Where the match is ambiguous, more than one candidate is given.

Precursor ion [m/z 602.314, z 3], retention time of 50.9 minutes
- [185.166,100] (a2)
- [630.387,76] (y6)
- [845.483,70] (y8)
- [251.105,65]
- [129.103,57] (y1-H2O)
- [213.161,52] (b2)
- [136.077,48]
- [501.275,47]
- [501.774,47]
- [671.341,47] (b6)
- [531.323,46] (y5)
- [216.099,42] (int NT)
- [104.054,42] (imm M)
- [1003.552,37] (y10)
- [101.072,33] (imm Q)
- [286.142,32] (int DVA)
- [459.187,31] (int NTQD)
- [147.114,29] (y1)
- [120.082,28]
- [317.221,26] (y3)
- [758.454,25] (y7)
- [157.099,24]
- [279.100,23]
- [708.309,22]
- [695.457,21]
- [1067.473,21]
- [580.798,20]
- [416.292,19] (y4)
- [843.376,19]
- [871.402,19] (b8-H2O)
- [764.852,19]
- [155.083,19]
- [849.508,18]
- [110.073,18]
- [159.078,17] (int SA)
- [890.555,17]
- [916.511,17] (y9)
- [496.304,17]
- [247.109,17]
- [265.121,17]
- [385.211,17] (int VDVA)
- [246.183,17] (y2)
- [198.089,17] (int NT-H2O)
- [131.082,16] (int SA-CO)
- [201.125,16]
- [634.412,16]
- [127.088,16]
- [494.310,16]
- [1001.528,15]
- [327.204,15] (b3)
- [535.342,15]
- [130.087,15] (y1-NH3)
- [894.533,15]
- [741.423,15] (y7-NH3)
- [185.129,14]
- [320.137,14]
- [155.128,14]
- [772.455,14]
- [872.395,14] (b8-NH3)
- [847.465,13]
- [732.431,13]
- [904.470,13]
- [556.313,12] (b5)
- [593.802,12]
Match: LVNTQDMSASQVDVAVK [firm]
PTMs: none | Calculated monoisotopic mass: 1803.9037 Da | Explained intensity: 56% | Cleavages seen: 14 of 16 | Protein: Mismatch repair endonuclease PMS2 (PMS2, P54278) | Position in protein: 594-610 | Measured neutral mass: 1803.920 Da | Stretches of unproven order: L1-V2, T4-Q5

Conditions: The sample under study is from Homo sapiens. Sample details: extract: whole proteome; method: triplex SILAC (light/medium/heavy), basic reversed-phase fractionation, Q Exactive; silac mix: light lenalidomide 1 uM, medium lenalidomide 10 uM, heavy DMSO; fraction: 02. The digest was prepared with trypsin. The spectra were recorded with HCD fragmentation.